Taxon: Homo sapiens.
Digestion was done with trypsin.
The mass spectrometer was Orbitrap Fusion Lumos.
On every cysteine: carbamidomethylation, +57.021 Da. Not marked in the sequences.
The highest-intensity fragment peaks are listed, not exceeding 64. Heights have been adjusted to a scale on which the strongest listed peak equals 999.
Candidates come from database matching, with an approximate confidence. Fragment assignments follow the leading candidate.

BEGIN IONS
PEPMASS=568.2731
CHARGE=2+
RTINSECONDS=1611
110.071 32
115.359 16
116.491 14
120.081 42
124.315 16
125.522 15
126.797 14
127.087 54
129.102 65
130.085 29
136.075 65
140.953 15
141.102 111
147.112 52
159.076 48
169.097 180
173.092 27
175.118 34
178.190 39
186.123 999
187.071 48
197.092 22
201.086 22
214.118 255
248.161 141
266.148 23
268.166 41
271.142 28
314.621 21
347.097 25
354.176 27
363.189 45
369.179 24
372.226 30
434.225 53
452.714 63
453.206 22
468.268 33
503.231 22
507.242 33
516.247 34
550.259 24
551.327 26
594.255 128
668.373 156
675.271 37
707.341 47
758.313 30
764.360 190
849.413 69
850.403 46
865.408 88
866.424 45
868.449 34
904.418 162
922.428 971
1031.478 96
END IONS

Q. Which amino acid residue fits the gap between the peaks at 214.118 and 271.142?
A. The residue matching the gap of 57.024 is glycine (G), residue mass 57.021.

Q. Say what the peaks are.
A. 147.112 = y1; 248.161 = y2; 363.189 = y3; 434.225 = y4; 594.255 = y5; 707.341 = y6; 354.176 = y6²⁺; 764.360 = y7; 865.408 = y8; 922.428 = y9; 214.118 = b2; 271.142 = b3; 129.102 = y1-H2O; 130.085 = y1-NH3; 904.418 = y9-H2O; 452.714 = y9-H2O²⁺; 453.206 = y9-NH3²⁺; 197.092 = b2-NH3; 186.123 = a2; 159.076 = int(GT); 187.071 = int(AD)

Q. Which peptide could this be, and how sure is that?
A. NVGTGLCADTK
Confidence: high, 99%